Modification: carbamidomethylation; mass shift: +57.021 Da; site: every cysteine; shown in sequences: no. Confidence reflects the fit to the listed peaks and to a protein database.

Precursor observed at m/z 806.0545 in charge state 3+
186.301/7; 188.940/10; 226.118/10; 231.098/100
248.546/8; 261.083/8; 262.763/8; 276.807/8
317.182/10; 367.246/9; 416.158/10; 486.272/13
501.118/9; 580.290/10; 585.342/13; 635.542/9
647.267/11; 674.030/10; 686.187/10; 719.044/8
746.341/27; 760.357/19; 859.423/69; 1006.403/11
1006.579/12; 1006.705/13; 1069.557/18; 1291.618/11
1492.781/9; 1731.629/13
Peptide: IGM[Oxidation]AEEIVPLFQVAWNDAANPD
ID confidence: uncertain
Could also be: none close
Interpreted peaks:
y2 231.098
b8 859.423
b7 760.357
b10 1069.557
int. PLFQ 486.272
int. PLFQV 585.342
b6 647.267
int. WND 416.158

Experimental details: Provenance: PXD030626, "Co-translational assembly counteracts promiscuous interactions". Species: Saccharomyces cerevisiae. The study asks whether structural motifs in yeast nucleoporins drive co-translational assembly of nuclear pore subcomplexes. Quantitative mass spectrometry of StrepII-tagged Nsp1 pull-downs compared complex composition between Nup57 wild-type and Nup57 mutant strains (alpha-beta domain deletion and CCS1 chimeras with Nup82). Recorded for this sample: material: affinity pull-down eluate. The digestion used trypsin. The experiment used Orbitrap Fusion Lumos as its mass spectrometer. The software merged each recognised isotope cluster into one peak at charge 1.